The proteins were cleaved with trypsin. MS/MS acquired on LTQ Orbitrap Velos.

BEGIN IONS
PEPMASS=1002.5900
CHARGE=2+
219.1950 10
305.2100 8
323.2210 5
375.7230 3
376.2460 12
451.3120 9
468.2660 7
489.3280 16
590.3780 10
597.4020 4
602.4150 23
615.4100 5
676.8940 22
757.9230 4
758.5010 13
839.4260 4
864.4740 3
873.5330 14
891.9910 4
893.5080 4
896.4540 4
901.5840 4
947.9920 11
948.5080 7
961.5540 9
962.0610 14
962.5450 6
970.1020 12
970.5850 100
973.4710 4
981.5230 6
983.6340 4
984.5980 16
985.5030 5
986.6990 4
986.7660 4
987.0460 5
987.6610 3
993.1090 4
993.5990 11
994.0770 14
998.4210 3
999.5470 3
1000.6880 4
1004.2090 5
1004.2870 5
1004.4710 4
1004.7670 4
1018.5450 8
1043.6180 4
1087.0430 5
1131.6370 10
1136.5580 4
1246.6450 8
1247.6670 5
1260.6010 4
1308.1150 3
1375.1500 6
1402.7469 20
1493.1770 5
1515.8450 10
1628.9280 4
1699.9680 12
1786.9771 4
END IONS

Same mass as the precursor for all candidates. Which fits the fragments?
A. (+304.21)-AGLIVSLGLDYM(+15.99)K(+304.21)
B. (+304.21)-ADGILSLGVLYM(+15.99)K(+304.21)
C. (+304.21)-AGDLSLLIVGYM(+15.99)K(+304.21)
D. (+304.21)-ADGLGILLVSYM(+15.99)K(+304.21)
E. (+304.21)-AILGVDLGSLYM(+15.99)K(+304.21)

Answer: E
Matching b and y ions: 5 for A, 3 for B, 3 for C, 3 for D and 12 for E.

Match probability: 99%
Peak annotations: 305.2100 -> cleaved tag; 376.2460 -> b1+; 451.3120 -> y1+; 489.3280 -> b2+; 602.4150 -> b3+; 758.5010 -> b5+; 873.5330 -> b6+; 970.5850 -> parent-CH4SO++; 993.5990 -> parent-H2O++; 994.0770 -> parent-NH3++; 1018.5450 -> y6+; 1043.6180 -> b8+; 1131.6370 -> y7+; 1246.6450 -> y8+; 1402.7469 -> y10+; 1515.8450 -> y11+; 1628.9280 -> y12+